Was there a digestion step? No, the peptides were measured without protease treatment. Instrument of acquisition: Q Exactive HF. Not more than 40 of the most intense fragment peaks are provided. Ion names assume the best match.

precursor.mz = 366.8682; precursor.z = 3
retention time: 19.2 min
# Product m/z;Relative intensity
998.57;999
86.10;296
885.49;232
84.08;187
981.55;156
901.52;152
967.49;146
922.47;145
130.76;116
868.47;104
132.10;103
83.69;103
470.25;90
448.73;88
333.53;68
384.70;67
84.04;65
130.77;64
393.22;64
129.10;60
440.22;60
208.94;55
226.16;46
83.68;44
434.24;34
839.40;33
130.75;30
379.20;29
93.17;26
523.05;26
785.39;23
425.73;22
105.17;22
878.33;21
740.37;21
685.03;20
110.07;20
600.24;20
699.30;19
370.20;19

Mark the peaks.
imm. E-H2O = 84.04; imm. K-NH3 = 84.08; imm. L/I = 86.10; y1 = 132.10; b2 = 226.16; b6++ = 384.70; b7-NH3++ = 440.22; b7++ = 448.73; b8 = 967.49

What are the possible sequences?
KPEEQRQAL
Conf.: 98%